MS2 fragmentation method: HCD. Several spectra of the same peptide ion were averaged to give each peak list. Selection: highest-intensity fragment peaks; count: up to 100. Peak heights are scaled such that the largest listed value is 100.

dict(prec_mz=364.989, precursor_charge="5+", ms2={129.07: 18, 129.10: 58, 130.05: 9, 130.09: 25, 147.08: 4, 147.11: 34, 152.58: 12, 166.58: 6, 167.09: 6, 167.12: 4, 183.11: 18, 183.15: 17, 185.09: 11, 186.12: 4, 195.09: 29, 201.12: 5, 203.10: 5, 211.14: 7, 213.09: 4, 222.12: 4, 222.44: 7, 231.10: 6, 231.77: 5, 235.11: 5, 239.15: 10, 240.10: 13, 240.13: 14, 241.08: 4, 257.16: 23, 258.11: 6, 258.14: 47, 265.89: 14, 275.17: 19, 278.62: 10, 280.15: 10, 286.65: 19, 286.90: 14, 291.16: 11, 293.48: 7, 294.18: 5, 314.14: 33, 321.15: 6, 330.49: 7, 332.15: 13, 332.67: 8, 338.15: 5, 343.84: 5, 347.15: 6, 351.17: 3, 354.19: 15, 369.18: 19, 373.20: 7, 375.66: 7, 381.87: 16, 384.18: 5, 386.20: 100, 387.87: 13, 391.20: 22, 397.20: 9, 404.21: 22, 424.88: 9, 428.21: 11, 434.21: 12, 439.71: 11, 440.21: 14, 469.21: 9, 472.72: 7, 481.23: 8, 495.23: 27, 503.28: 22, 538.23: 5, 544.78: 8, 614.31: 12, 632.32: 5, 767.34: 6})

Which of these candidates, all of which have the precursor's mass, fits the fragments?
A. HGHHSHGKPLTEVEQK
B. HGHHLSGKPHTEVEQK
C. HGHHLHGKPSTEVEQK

Candidate A, HGHHSHGKPLTEVEQK. The number of matched b and y ions is 19 for A, 13 for B and 13 for C.

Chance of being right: 99%
Ions assigned: 386.20: y3-H2O; 129.10: y1-H2O; 258.14: y2-NH3; 147.11: y1; 314.14: b3-H2O; 195.09: b2; 130.09: y1-NH3; 257.16: y2-H2O; 404.21: y3; 503.28: y4; 275.17: y2; 183.15: internal PL-CO; 440.21: b12(3+); 332.15: b3; 240.10: internal EQ-H2O; 614.31: y5-H2O; 439.71: b8(2+); 278.62: b5(2+); 469.21: b4; 397.20: b11(3+); 544.78: b10(2+); 375.66: b7(2+); 211.14: internal PL; 293.48: b8(3+); 167.09: a2; 231.10: internal TE; 258.11: internal EQ; 347.15: b6(2+); 166.58: b3(2+); 235.11: b4(2+); 231.77: b6(3+); 538.23: b5-H2O; 338.15: b6-H2O(2+); 632.32: y5; 203.10: internal TE-CO; 213.09: internal TE-H2O; 186.12: internal GK